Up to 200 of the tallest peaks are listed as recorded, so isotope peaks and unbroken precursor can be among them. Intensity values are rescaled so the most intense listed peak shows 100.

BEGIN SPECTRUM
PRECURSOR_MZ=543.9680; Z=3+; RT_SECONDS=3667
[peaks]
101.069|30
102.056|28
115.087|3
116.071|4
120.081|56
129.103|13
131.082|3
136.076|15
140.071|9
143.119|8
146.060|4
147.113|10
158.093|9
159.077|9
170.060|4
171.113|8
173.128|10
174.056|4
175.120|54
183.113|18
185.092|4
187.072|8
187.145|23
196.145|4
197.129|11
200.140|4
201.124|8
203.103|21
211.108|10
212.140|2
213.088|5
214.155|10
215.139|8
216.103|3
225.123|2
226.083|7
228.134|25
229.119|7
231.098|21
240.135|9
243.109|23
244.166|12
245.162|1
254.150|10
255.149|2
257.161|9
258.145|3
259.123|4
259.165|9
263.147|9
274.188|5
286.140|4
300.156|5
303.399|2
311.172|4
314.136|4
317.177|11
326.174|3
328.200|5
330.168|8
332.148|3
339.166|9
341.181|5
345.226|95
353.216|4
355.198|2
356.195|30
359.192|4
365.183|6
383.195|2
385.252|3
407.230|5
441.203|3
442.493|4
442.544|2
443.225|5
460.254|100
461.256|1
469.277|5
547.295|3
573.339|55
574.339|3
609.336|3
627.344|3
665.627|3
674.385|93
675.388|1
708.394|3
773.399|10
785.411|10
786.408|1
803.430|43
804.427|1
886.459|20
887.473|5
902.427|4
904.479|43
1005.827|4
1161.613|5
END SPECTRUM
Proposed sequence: LNQIGTVTETIDAVR, confident, 99%
Modifications: none
Share of listed intensity explained: 73%
Bond coverage: 12 of 14
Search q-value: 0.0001
Observed mass: 1628.882 Da
Fragment assignments: 102.06: immonium E; 131.08: GT-CO internal; 143.12: IG-CO internal; 158.09: y1-NH3; 159.08: GT internal; 171.11: IG internal; 173.13: TV-CO internal; 175.12: y1; 183.11: TV-H2O internal; 187.07: DA internal; 187.15: TI-CO internal; 197.13: TI-H2O internal; 200.14: a2; 201.12: TV internal; 203.10: TE-CO internal; 211.11: b2-NH3; 213.09: TE-H2O internal; 215.14: TI internal; 228.13: b2; 229.12: ID internal; 231.10: TE internal; 240.14: GTV-H2O internal; 243.11: NQ internal; 257.16: y2-NH3; 258.15: GTV internal; 274.19: y2; 286.14: DAV internal; 300.16: IDA internal; 314.14: TET-H2O internal; 328.20: a3; 330.17: VTE internal; 332.15: TET internal; 339.17: b3-NH3; 345.23: y3; 356.20: b3; 359.19: GTVT internal; 443.23: y4-NH3; 460.25: y4; 461.26: y4 13C; 469.28: b4; 573.34: y5; 574.34: y5 13C; 609.34: b6-H2O; 627.34: b6; 674.39: y6; 675.39: y6 13C; 803.43: y7; 804.43: y7 13C; 886.46: y8-H2O; 904.48: y8; 1161.61: y11

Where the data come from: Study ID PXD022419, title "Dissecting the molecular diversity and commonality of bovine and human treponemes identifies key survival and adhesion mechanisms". Sample details: organism: Treponema sp. T19; material: cell pellet. Proteolytic enzyme: trypsin. Mass spectrometer: Q Exactive.